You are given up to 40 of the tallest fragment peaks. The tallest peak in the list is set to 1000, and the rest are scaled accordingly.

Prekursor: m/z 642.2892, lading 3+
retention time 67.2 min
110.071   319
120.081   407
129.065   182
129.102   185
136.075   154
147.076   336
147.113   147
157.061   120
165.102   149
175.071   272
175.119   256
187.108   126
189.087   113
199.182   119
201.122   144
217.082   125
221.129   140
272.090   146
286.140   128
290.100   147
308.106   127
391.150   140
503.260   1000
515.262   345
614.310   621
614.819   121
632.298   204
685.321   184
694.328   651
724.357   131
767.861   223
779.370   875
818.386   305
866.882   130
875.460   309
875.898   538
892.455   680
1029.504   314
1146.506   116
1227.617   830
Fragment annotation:
y5	503.26
y7	779.37
y11	1227.62
y8	892.46
y12^2	694.33
y11^2	614.31
y15^2	875.90
F immonium	120.08
y9^2	515.26
a2	147.08
H immonium	110.07
y9	1029.50
y14^2	818.39
b2	175.07
y1	175.12
y13^2	767.86
y6	632.30
y12-H2O^2	685.32
b3	290.10
b3-H2O	272.09
b4	391.15
int(FC(+57.02))	308.11
int(DT)	217.08
b2-H2O	157.06
b10	1146.51
int(DT-CO)	189.09
Candidate: SSDTFC(+57.02)PTHLFEPSSGR
Confidence: 0.99
Formula: C82H121N23O29S; Precursor mass error: +1.9 ppm; Intensity explained: 81%; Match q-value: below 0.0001; Source protein: Uncharacterized protein (TGME49_239400, A0A125YXW8); Position in protein: 750-766; Species: Toxoplasma gondii; Residues the ladder does not order: P7-T8, P13-G16

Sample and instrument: The sample comes from Toxoplasma gondii ME49. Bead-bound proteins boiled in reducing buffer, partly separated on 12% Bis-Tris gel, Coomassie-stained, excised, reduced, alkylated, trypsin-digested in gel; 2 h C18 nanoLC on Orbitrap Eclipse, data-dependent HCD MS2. Experimental condition: strain: ME49; extract: in-gel tryptic digest. Protease for the digest: trypsin. MS/MS acquired on Orbitrap Eclipse.